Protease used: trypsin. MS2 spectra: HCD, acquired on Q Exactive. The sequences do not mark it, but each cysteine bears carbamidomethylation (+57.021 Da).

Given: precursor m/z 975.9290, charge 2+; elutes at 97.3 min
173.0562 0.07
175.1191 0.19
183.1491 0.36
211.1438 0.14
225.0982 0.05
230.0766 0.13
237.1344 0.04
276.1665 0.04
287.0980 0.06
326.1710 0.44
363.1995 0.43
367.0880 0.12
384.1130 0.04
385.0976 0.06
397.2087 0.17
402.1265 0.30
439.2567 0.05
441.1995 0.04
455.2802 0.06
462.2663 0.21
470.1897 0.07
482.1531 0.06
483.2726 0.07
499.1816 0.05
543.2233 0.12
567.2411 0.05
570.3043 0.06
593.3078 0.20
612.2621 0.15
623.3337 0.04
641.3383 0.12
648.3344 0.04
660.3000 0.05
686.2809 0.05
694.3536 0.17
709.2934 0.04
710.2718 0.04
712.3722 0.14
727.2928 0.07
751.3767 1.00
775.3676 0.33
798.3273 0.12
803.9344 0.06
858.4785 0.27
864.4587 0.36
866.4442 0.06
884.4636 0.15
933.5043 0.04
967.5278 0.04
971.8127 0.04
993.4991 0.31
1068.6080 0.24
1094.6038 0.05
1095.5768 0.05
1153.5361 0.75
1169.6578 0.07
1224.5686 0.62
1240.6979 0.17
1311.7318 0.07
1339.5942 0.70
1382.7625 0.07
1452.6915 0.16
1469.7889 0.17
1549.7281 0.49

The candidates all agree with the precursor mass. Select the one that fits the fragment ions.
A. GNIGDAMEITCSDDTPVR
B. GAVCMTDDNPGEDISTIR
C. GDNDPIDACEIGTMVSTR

It's C: GDNDPIDACEIGTMVSTR.

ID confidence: 99%
Fragment ions: 751.3767 y7; 1153.5361 y10; 1339.5942 y12; 1224.5686 y11; 1549.7281 y14; 326.1710 int DPI; 363.1995 y3; 864.4587 y8; 183.1491 int PI-CO; 775.3676 y14^2; 993.4991 y9; 402.1265 b4; 462.2663 y4; 593.3078 y5; 175.1191 y1; 694.3536 y6; 397.2087 int PIDA; 1452.6915 y13; 612.2621 b6; 211.1438 int PI; 230.0766 int DN; 798.3273 b8; 173.0562 b2; 727.2928 b7; 385.0976 b4-NH3; 482.1531 b5-NH3; 287.0980 b3; 499.1816 b5; 686.2809 int PIDACE; 710.2718 b7-NH3; 276.1665 y2; 384.1130 b4-H2O; 441.1995 int DPID